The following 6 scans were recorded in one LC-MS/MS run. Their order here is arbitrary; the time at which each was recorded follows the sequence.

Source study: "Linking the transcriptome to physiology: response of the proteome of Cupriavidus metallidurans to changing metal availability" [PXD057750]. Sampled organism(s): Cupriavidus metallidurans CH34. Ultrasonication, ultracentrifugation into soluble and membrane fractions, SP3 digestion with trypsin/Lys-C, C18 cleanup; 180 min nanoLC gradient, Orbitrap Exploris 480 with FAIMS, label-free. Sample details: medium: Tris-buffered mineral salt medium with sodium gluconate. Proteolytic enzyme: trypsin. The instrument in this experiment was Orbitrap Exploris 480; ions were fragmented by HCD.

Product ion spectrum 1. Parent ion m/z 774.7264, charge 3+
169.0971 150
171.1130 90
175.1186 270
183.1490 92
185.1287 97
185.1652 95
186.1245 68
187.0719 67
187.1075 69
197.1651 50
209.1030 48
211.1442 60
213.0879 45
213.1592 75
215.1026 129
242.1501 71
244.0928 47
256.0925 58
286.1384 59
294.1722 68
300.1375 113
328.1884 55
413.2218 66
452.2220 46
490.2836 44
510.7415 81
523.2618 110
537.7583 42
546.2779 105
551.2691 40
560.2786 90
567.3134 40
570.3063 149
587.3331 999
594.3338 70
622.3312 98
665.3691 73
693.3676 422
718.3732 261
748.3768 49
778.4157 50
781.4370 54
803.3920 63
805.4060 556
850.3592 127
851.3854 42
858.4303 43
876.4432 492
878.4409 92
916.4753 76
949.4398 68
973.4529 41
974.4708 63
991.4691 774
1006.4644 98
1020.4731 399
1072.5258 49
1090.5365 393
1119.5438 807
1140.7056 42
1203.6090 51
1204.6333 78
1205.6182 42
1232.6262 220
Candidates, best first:
- GISNLHAPN[Deamidated]DVIVDASMPAMIR: 0.95
Assigned peaks:
169.0971 150 internal-AP
171.1130 90 b2
175.1186 270 y1
183.1490 92 unknown
185.1287 97 unknown
185.1652 95 internal-VI-CO
186.1245 68 unknown
187.0719 67 internal-DA
187.1075 69 internal-DV-CO
197.1651 50 unknown
209.1030 48 internal-HA
211.1442 60 unknown
213.0879 45 internal-PN[Deamidated]
213.1592 75 internal-VI
215.1026 129 internal-DV
242.1501 71 unknown
244.0928 47 unknown
256.0925 58 unknown
286.1384 59 internal-VDA
294.1722 68 y5^2
300.1375 113 internal-MPA
328.1884 55 internal-DVI
413.2218 66 internal-PAMI
452.2220 46 internal-SNLH
490.2836 44 y4
510.7415 81 b10^2
523.2618 110 unknown
537.7583 42 unknown
546.2779 105 unknown
551.2691 40 b11-H2O^2
560.2786 90 b11^2
567.3134 40 unknown
570.3063 149 y5-NH3
587.3331 999 y5
594.3338 70 a6
622.3312 98 b6
665.3691 73 a7
693.3676 422 b7
718.3732 261 y6
748.3768 49 unknown
778.4157 50 unknown
781.4370 54 unknown
803.3920 63 unknown
805.4060 556 y7
850.3592 127 unknown
851.3854 42 unknown
858.4303 43 y8-H2O
876.4432 492 y8
878.4409 92 unknown
916.4753 76 unknown
949.4398 68 unknown
973.4529 41 y9-H2O
974.4708 63 unknown
991.4691 774 y9
1006.4644 98 unknown
1020.4731 399 b10
1072.5258 49 y10-H2O
1090.5365 393 y10
1119.5438 807 b11
1140.7056 42 unknown
1203.6090 51 unknown
1204.6333 78 a12
1205.6182 42 unknown
1232.6262 220 b12
Retention time: 115.6 min

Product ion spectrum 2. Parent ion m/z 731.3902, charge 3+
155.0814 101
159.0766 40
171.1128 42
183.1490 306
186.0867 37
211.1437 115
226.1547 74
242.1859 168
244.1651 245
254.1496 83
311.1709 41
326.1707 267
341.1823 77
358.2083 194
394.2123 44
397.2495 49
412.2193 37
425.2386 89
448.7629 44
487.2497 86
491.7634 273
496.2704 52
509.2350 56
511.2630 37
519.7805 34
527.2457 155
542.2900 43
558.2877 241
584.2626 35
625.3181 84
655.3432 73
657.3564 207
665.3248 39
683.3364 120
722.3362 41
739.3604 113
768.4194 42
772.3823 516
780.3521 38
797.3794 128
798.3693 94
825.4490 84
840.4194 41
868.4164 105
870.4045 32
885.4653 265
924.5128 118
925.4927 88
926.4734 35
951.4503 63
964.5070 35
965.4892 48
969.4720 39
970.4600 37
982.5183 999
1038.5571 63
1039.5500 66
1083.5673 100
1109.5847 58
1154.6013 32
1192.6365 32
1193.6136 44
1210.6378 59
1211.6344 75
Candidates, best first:
- LKPGVGTN[Deamidated]GVNATPLDVAENPK: 0.90
Assigned peaks:
155.0814 101 internal-PG
159.0766 40 internal-GT
171.1128 42 internal-VA
183.1490 306 internal-PL-CO
186.0867 37 internal-NA
211.1437 115 internal-PL
226.1547 74 y2-H2O
242.1859 168 b2
244.1651 245 y2
254.1496 83 internal-PGV
311.1709 41 internal-PGVG
326.1707 267 internal-PLD
341.1823 77 y3-NH3
358.2083 194 y3
394.2123 44 unknown
397.2495 49 unknown
412.2193 37 internal-PGVGT
425.2386 89 internal-PLDV
448.7629 44 unknown
487.2497 86 y4
491.7634 273 y9^2
496.2704 52 unknown
509.2350 56 unknown
511.2630 37 b11-NH3^2
519.7805 34 b11^2
527.2457 155 internal-PGVGTN[Deamidated]
542.2900 43 y10^2
558.2877 241 y5
584.2626 35 unknown
625.3181 84 internal-PLDVAE
655.3432 73 unknown
657.3564 207 y6
665.3248 39 unknown
683.3364 120 unknown
722.3362 41 unknown
739.3604 113 unknown
768.4194 42 b8
772.3823 516 y7
780.3521 38 unknown
797.3794 128 unknown
798.3693 94 unknown
825.4490 84 b9
840.4194 41 y17-H2O^2
868.4164 105 unknown
870.4045 32 unknown
885.4653 265 y8
924.5128 118 b10
925.4927 88 unknown
926.4734 35 unknown
951.4503 63 unknown
964.5070 35 y9-H2O
965.4892 48 y9-NH3
969.4720 39 unknown
970.4600 37 unknown
982.5183 999 y9
1038.5571 63 b11
1039.5500 66 unknown
1083.5673 100 y10
1109.5847 58 b12
1154.6013 32 y11
1192.6365 32 b13-H2O
1193.6136 44 b13-NH3
1210.6378 59 b13
1211.6344 75 b13 M+1
Retention time: 72.3 min

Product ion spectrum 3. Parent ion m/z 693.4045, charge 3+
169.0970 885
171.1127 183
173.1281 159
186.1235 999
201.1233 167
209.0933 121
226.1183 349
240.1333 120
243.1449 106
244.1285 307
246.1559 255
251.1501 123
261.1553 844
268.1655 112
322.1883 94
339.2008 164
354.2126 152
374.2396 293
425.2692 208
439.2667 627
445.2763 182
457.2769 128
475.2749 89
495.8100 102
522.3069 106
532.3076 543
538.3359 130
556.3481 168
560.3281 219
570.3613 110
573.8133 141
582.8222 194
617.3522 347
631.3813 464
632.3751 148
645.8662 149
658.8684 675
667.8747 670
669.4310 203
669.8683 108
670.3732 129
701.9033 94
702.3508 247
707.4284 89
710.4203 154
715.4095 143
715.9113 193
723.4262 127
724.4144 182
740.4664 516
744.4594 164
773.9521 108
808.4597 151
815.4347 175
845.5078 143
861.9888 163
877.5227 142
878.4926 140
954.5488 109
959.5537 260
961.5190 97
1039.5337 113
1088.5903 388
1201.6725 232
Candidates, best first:
- AVK[Carbamidomethyl]TVLAHLENTIVSALNK: 0.90
Assigned peaks:
169.0970 885 unknown
171.1127 183 b2
173.1281 159 internal-TV-CO
186.1235 999 unknown
201.1233 167 internal-TV
209.0933 121 unknown
226.1183 349 unknown
240.1333 120 unknown
243.1449 106 y2-H2O
244.1285 307 y2-NH3
246.1559 255 unknown
251.1501 123 internal-HL
261.1553 844 y2
268.1655 112 unknown
322.1883 94 internal-LAH
339.2008 164 b3-NH3
354.2126 152 unknown
374.2396 293 y3
425.2692 208 unknown
439.2667 627 b8^2
445.2763 182 y4
457.2769 128 b4
475.2749 89 unknown
495.8100 102 b9^2
522.3069 106 unknown
532.3076 543 y5
538.3359 130 b5-H2O
556.3481 168 b5
560.3281 219 b10^2
570.3613 110 unknown
573.8133 141 unknown
582.8222 194 unknown
617.3522 347 b11^2
631.3813 464 y6
632.3751 148 unknown
645.8662 149 unknown
658.8684 675 b12-H2O^2
667.8747 670 b12^2
669.4310 203 b6
669.8683 108 y12^2
670.3732 129 y12^2 M+1
701.9033 94 unknown
702.3508 247 unknown
707.4284 89 unknown
710.4203 154 unknown
715.4095 143 b13-H2O^2
715.9113 193 b13-NH3^2
723.4262 127 unknown
724.4144 182 b13^2
740.4664 516 b7
744.4594 164 y7
773.9521 108 b14^2
808.4597 151 b15-H2O^2
815.4347 175 unknown
845.5078 143 y8
861.9888 163 y16^2
877.5227 142 b8
878.4926 140 unknown
954.5488 109 y17^2
959.5537 260 y9
961.5190 97 unknown
1039.5337 113 unknown
1088.5903 388 y10
1201.6725 232 y11
Retention time: 131.5 min

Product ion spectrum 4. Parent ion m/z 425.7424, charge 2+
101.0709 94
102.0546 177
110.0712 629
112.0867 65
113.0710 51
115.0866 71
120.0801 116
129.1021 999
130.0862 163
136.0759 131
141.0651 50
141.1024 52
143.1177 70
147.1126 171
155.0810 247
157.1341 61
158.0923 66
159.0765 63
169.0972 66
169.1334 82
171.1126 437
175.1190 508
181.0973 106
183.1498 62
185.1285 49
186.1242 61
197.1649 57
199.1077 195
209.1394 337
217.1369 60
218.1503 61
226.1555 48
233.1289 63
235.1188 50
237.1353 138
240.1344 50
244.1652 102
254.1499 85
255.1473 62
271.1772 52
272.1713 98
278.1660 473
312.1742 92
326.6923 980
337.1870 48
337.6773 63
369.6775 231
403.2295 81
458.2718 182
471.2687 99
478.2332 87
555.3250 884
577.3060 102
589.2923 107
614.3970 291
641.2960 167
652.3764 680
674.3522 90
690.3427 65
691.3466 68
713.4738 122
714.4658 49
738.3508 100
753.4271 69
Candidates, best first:
- PTPPSVPR: 0.99
Assigned peaks:
101.0709 94 unknown
102.0546 177 unknown
110.0712 629 unknown
112.0867 65 imm. R-NH3
113.0710 51 unknown
115.0866 71 unknown
120.0801 116 unknown
129.1021 999 unknown
130.0862 163 unknown
136.0759 131 unknown
141.0651 50 unknown
141.1024 52 unknown
143.1177 70 unknown
147.1126 171 unknown
155.0810 247 unknown
157.1341 61 unknown
158.0923 66 y1-NH3
159.0765 63 unknown
169.0972 66 unknown
169.1334 82 unknown
171.1126 437 a2
175.1190 508 y1
181.0973 106 b2-H2O
183.1498 62 unknown
185.1285 49 unknown
186.1242 61 unknown
197.1649 57 unknown
199.1077 195 b2
209.1394 337 unknown
217.1369 60 unknown
218.1503 61 unknown
226.1555 48 unknown
233.1289 63 unknown
235.1188 50 unknown
237.1353 138 unknown
240.1344 50 unknown
244.1652 102 unknown
254.1499 85 unknown
255.1473 62 y2-NH3
271.1772 52 unknown
272.1713 98 y2
278.1660 473 y5^2
312.1742 92 unknown
326.6923 980 y6^2
337.1870 48 unknown
337.6773 63 unknown
369.6775 231 unknown
403.2295 81 unknown
458.2718 182 y4
471.2687 99 unknown
478.2332 87 unknown
555.3250 884 y5
577.3060 102 unknown
589.2923 107 unknown
614.3970 291 unknown
641.2960 167 unknown
652.3764 680 y6
674.3522 90 unknown
690.3427 65 unknown
691.3466 68 unknown
713.4738 122 unknown
714.4658 49 unknown
738.3508 100 unknown
753.4271 69 y7
Retention time: 30.0 min

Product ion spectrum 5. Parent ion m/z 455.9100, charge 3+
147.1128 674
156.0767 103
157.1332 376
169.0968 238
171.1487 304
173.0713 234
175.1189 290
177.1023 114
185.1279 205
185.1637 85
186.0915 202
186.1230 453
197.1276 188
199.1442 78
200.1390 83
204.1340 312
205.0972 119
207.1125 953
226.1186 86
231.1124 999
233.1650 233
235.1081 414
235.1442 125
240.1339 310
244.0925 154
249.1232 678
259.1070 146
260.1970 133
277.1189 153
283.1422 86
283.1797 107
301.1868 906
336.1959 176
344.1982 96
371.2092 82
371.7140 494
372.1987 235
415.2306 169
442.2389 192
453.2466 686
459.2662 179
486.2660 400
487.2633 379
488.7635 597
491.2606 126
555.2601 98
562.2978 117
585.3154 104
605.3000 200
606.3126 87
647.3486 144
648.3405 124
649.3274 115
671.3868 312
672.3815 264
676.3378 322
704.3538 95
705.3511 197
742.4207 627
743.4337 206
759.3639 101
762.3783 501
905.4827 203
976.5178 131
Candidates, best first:
- EFIAYAK[Carbamidomethyl]ANPGK: 0.90
Assigned peaks:
147.1128 674 y1
156.0767 103 unknown
157.1332 376 unknown
169.0968 238 unknown
171.1487 304 unknown
173.0713 234 unknown
175.1189 290 unknown
177.1023 114 unknown
185.1279 205 unknown
185.1637 85 unknown
186.0915 202 unknown
186.1230 453 y2-H2O
197.1276 188 unknown
199.1442 78 unknown
200.1390 83 unknown
204.1340 312 y2
205.0972 119 unknown
207.1125 953 unknown
226.1186 86 unknown
231.1124 999 unknown
233.1650 233 unknown
235.1081 414 unknown
235.1442 125 unknown
240.1339 310 unknown
244.0925 154 unknown
249.1232 678 a2
259.1070 146 b2-H2O
260.1970 133 unknown
277.1189 153 b2
283.1422 86 internal-ANP
283.1797 107 unknown
301.1868 906 y3
336.1959 176 y6^2
344.1982 96 unknown
371.2092 82 unknown
371.7140 494 y7^2
372.1987 235 unknown
415.2306 169 y4
442.2389 192 internal-AK[Carbamidomethyl]AN
453.2466 686 y8^2
459.2662 179 unknown
486.2660 400 y5
487.2633 379 unknown
488.7635 597 y9^2
491.2606 126 internal-AYAK[Carbamidomethyl]
555.2601 98 unknown
562.2978 117 unknown
585.3154 104 unknown
605.3000 200 unknown
606.3126 87 unknown
647.3486 144 unknown
648.3405 124 unknown
649.3274 115 unknown
671.3868 312 y6
672.3815 264 unknown
676.3378 322 unknown
704.3538 95 unknown
705.3511 197 unknown
742.4207 627 y7
743.4337 206 unknown
759.3639 101 unknown
762.3783 501 unknown
905.4827 203 y8
976.5178 131 y9
Retention time: 40.0 min

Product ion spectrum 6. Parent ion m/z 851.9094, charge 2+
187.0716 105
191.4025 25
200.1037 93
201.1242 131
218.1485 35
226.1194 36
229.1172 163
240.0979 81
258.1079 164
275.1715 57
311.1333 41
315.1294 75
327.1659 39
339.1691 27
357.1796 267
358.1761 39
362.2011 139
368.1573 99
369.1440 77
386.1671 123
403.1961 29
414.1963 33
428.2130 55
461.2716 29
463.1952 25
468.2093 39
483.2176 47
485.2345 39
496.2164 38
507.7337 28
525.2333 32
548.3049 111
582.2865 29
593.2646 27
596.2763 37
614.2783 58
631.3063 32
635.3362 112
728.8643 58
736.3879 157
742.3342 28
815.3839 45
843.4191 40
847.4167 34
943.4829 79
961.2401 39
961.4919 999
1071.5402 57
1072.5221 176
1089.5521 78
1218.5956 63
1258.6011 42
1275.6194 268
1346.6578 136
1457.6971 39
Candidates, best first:
- VEQAGEQPQTSSVSGAK: 0.90
Assigned peaks:
187.0716 105 internal-GE
191.4025 25 unknown
200.1037 93 internal-QA
201.1242 131 a2
218.1485 35 y2
226.1194 36 internal-QP
229.1172 163 b2
240.0979 81 internal-EQ-H2O
258.1079 164 internal-EQ
275.1715 57 y3
311.1333 41 unknown
315.1294 75 internal-GEQ
327.1659 39 internal-PQT
339.1691 27 b3-H2O
357.1796 267 b3
358.1761 39 unknown
362.2011 139 y4
368.1573 99 unknown
369.1440 77 unknown
386.1671 123 internal-EQAG
403.1961 29 unknown
414.1963 33 internal-PQTS
428.2130 55 b4
461.2716 29 y5
463.1952 25 unknown
468.2093 39 b5-NH3
483.2176 47 internal-EQPQ
485.2345 39 b5
496.2164 38 unknown
507.7337 28 unknown
525.2333 32 unknown
548.3049 111 y6
582.2865 29 unknown
593.2646 27 unknown
596.2763 37 unknown
614.2783 58 b6
631.3063 32 unknown
635.3362 112 y7
728.8643 58 y15-H2O^2
736.3879 157 y8
742.3342 28 b7
815.3839 45 unknown
843.4191 40 unknown
847.4167 34 y9-NH3
943.4829 79 y10-H2O
961.2401 39 unknown
961.4919 999 y10
1071.5402 57 y11-H2O
1072.5221 176 y11-NH3
1089.5521 78 y11
1218.5956 63 y12
1258.6011 42 y13-NH3
1275.6194 268 y13
1346.6578 136 y14
1457.6971 39 y15-NH3
Retention time: 22.8 min